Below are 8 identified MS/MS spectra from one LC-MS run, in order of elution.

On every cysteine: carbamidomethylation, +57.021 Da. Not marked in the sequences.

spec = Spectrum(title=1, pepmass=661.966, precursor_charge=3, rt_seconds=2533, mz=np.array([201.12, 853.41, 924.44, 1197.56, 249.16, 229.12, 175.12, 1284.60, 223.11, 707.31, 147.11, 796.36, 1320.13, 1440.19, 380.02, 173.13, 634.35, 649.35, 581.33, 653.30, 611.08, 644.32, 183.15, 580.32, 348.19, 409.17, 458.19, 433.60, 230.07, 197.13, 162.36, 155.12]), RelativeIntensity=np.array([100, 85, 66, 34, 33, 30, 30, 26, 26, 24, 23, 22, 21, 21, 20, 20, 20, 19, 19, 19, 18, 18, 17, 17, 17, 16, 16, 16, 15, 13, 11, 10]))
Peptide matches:
- VENDIESGSEAGTDNYRK (confidence 99%)
Protein's organism: Mytilus edulis; Order not fixed by the main ion series: V1-E2, N3-D4, G8-E10, G12-D14, N15-R17
Peak assignments: 147.11 y1 | 580.32 y4 | 853.41 y7 | 924.44 y8 | 1197.56 y11 | 1284.60 y12 | 707.31 y13^2 | 229.12 b2 | 458.19 b4 | 201.12 a2 | 230.07 internal ND

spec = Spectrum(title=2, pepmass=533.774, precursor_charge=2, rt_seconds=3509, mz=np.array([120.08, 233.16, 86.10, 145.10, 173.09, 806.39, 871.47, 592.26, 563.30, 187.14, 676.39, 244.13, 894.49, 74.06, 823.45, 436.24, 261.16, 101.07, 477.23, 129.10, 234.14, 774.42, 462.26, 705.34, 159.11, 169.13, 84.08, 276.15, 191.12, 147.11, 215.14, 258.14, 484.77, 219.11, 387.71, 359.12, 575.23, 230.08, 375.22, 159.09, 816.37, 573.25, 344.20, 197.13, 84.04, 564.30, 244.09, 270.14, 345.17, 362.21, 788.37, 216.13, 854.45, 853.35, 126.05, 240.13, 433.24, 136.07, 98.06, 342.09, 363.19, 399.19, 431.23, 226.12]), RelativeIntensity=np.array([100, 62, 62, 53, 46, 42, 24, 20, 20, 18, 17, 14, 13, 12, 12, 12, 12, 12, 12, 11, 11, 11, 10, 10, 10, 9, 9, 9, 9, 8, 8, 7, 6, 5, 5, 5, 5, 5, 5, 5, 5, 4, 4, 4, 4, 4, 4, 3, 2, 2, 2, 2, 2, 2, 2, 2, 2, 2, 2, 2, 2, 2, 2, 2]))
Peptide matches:
- FITIDNESK (confidence 99%)
Protein's organism: Mytilus edulis; Order not fixed by the main ion series: F1-I2
Peak assignments: 147.11 y1 | 234.14 y2 | 363.19 y3 | 477.23 y4 | 592.26 y5 | 705.34 y6 | 806.39 y7 | 261.16 b2 | 362.21 b3 | 129.10 y1-18 | 216.13 y2-18 | 345.17 y3-18 | 575.23 y5-17 | 788.37 y7-18 | 344.20 b3-18 | 816.37 b7-17 | 233.16 a2 | 187.14 internal IT-28 | 197.13 internal IT-18 | 215.14 internal IT | 230.08 internal DN | 244.09 internal NE | 359.12 internal DNE | 74.06 imm. T | 84.04 imm. E-18 | 84.08 imm. K-17 | 86.10 imm. L/I | 120.08 imm. F
Apparently also in the isolation window: TAAFITSVEK [z=2] - 173.09 b2 | 244.13 b3 | 276.15 y2 | 375.22 y3 | 462.26 y4 | 563.30 y5 | 676.39 y6 | 823.45 y7 | 894.49 y8

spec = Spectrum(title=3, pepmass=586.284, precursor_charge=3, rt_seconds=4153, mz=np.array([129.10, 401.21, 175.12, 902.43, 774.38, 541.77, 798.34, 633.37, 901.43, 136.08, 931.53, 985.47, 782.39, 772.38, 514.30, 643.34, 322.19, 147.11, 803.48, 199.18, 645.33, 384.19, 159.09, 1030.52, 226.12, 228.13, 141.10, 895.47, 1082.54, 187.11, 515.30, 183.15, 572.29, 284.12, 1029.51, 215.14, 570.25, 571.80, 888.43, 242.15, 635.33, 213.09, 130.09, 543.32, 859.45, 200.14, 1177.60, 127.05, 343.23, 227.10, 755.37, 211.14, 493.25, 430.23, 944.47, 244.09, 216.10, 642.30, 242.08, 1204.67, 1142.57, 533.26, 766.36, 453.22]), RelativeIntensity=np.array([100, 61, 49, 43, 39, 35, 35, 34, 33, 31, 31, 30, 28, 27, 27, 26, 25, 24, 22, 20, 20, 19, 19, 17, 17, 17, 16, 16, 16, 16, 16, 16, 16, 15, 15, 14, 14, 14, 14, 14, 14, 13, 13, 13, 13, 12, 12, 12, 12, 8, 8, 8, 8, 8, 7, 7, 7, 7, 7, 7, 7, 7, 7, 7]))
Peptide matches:
- INEFGNPPNEVFHSR (confidence 90%)
Protein's organism: Mytilus edulis; Order not fixed by the main ion series: I1-N2, E3-N6, E10-S14
Peak assignments: 175.12 y1 | 774.38 y6 | 888.43 y7 | 985.47 y8 | 493.25 y8^2 | 1082.54 y9 | 541.77 y9^2 | 228.13 b2 | 533.26 y9-17^2 | 200.14 a2

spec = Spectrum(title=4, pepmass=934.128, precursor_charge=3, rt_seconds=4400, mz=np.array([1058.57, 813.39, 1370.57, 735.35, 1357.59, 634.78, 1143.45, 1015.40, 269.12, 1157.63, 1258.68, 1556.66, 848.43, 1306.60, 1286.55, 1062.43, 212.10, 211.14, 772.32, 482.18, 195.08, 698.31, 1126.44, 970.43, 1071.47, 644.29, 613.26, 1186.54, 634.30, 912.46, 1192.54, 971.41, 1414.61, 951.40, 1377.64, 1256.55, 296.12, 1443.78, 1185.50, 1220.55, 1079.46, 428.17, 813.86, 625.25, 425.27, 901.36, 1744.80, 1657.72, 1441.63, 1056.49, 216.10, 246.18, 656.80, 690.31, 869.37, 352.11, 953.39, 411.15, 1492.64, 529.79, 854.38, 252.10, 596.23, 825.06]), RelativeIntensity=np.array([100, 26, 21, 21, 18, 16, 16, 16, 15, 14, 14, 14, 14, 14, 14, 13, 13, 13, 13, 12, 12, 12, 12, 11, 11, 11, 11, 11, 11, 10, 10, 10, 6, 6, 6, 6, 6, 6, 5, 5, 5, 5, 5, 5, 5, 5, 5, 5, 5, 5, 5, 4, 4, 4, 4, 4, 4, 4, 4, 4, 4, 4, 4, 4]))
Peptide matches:
- KGDGPNEGSQTNTAGQTVPLLTSDADVK (confidence 99%)
Protein's organism: Mytilus edulis; Order not fixed by the main ion series: K1-E7, G8-Q10, P19-L20, S23-D26, V27-K28
Peak assignments: 246.18 y2 | 634.30 y6 | 735.35 y7 | 848.43 y8 | 1058.57 y10 | 529.79 y10^2 | 1157.63 y11 | 1258.68 y12 | 1443.78 y14 | 698.31 b7 | 970.43 b10 | 1071.47 b11 | 1185.50 b12 | 1286.55 b13 | 1357.59 b14 | 1414.61 b15 | 953.39 b10-17 | 634.78 b13-18^2 | 211.14 internal PL | 212.10 internal PN | 216.10 internal SQ | 269.12 internal GPN | 425.27 internal PLLT

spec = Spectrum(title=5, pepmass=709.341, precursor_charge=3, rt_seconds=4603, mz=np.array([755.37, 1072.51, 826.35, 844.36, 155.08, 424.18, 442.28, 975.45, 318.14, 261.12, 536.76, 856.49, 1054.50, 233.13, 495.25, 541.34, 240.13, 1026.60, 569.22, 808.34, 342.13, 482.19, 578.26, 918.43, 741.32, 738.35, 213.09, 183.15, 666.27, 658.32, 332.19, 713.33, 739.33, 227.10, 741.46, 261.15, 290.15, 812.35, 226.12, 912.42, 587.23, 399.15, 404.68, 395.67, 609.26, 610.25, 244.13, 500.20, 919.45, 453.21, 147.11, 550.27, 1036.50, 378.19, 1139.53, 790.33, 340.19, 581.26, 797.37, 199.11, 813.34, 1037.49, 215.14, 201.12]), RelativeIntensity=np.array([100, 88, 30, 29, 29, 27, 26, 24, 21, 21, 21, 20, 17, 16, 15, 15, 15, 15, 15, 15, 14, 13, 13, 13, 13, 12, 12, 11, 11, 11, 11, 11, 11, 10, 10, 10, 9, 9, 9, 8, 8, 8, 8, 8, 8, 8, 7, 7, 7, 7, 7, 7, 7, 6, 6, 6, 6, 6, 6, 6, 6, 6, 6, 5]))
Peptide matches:
- EKPDEGTSPIPGYPYYANK (confidence 99%)
Protein's organism: Mytilus edulis; Order not fixed by the main ion series: E1-S8, P9-I10
Peak assignments: 147.11 y1 | 261.15 y2 | 332.19 y3 | 495.25 y4 | 658.32 y5 | 755.37 y6 | 378.19 y6^2 | 918.43 y7 | 975.45 y8 | 1072.51 y9 | 536.76 y9^2 | 844.36 b8 | 1054.50 b10 | 244.13 y2-17 | 738.35 y6-17 | 240.13 b2-18 | 227.10 b4-17^2 | 581.26 b5-18 | 826.35 b8-18 | 155.08 internal PG | 213.09 internal PD | 233.13 internal YP-28 | 261.12 internal YP | 318.14 internal PGY | 342.13 internal PDE | 399.15 internal PDEG | 424.18 internal YPY | 578.26 internal PGYPY | 587.23 internal PDEGTS | 609.26 internal PYYAN | 741.32 internal PGYPYY

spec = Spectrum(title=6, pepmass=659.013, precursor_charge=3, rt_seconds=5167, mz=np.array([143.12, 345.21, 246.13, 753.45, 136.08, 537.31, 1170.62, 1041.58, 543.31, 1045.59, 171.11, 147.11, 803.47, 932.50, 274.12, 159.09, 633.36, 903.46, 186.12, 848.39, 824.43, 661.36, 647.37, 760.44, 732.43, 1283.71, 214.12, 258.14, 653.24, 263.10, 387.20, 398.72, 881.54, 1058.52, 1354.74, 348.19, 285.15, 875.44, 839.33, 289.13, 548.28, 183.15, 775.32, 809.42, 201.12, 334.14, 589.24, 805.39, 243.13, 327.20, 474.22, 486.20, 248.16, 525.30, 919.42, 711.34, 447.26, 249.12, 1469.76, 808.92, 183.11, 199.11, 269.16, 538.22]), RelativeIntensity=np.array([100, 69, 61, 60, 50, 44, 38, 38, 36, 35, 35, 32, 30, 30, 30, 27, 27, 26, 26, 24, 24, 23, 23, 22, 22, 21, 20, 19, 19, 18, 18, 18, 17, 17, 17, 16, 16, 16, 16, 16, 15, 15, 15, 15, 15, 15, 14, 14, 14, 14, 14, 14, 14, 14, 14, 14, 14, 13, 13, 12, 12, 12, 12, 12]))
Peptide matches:
- GISTFDALECKPLPTPTK (confidence 99%)
Order not fixed by the main ion series: G1-I2, P12-L13, P14-T15
Peak assignments: 147.11 y1 | 248.16 y2 | 345.21 y3 | 543.31 y5 | 753.45 y7 | 881.54 y8 | 1041.58 y9 | 1170.62 y10 | 1283.71 y11 | 1354.74 y12 | 1469.76 y13 | 808.92 y14^2 | 171.11 b2 | 258.14 b3 | 327.20 y3-18 | 525.30 y5-18 | 143.12 a2 | 334.14 internal FDA | 809.42 y14^2 13C

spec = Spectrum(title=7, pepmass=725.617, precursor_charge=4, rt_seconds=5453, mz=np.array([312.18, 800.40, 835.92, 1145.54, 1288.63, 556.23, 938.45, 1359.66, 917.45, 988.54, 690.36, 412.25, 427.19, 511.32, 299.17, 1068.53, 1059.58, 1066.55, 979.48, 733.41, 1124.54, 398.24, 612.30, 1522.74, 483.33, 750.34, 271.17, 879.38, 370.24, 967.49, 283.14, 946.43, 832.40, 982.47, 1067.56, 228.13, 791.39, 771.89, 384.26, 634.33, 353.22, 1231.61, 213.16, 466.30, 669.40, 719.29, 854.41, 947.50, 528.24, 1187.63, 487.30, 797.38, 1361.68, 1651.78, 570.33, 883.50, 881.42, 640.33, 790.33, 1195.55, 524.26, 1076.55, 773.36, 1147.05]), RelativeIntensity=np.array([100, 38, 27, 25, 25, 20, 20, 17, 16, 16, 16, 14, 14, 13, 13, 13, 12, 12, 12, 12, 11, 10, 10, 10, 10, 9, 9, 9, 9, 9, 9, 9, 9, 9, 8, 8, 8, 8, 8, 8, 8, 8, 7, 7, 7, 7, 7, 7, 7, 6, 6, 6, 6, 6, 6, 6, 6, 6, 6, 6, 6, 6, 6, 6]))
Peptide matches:
- VAGGLLPSGGQEYAGYTLNLGNSRPDHR (confidence 90%)
Protein's organism: Mytilus edulis; Order not fixed by the main ion series: V1-G3, G4-L5, P7-E12, T17-L20, N22-R24, P25-D26, H27-R28
Peak assignments: 312.18 y2 | 524.26 y4 | 881.42 y7 | 938.45 y8 | 690.36 y12^2 | 771.89 y13^2 | 800.40 y14^2 | 835.92 y15^2 | 917.45 y16^2 | 228.13 b3 | 398.24 b5 | 511.32 b6 | 1066.55 b12 | 791.39 y14-18^2 | 370.24 a5 | 483.33 a6 | 299.17 internal AGGL | 427.19 internal PSGGQ | 556.23 internal PSGGQE

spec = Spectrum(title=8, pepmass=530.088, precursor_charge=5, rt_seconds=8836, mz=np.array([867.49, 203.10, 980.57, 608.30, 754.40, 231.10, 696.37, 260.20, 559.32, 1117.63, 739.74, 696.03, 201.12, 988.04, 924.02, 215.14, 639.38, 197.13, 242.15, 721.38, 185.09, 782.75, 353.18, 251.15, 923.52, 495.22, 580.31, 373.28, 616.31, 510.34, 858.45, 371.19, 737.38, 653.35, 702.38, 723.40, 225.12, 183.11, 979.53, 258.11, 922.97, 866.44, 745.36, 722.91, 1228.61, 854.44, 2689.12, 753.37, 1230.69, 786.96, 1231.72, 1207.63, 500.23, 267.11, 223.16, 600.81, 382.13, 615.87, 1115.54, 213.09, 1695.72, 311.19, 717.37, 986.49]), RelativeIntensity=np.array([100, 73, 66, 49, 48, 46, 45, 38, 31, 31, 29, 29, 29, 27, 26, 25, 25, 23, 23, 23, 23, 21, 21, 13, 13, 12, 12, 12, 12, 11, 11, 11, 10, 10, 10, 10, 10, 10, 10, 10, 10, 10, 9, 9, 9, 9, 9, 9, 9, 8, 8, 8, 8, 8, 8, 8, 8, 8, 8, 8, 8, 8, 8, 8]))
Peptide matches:
- VTTELQEICKDVLHLLDEHLLK (confidence 99%)
Protein's organism: Mytilus edulis; Order not fixed by the main ion series: V1-T2, T3-Q6, I8-C9, D11-V12, L21-K22
Peak assignments: 260.20 y2 | 373.28 y3 | 510.34 y4 | 639.38 y5 | 754.40 y6 | 867.49 y7 | 980.57 y8 | 1117.63 y9 | 559.32 y9^2 | 615.87 y10^2 | 722.91 y12^2 | 786.96 y13^2 | 923.52 y15^2 | 988.04 y16^2 | 201.12 b2 | 311.19 y5-18^2 | 737.38 y6-17 | 858.45 y14-17^2 | 979.53 y16-17^2 | 183.11 b2-18 | 185.09 internal TT-18 | 203.10 internal TT | 213.09 internal TE-18 | 223.16 internal LH-28 | 231.10 internal TE | 242.15 internal LQ | 251.15 internal LH | 258.11 internal QE | 267.11 internal EH | 353.18 internal ELQ-18 | 371.19 internal ELQ | 382.13 internal DEH | 495.22 internal LDEH | 500.23 internal ELQE | 924.02 y15^2 13C

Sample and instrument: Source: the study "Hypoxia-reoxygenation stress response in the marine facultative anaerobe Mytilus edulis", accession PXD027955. Sample organism: Mytilus edulis. The study tests how isolated mitochondria of the blue mussel respond to acute hypoxia-reoxygenation stress (10 min anoxia then 15 min reoxygenation) compared with normoxic controls. Enriched mitochondrial phosphoproteins were analysed by label-free LC-MS/MS in five biological replicates per condition. Sample conditions: material: digestive gland mitochondria; extract: phosphoprotein enrichment; treatment: normoxic control. Digestion: trypsin. The instrument was Q Exactive.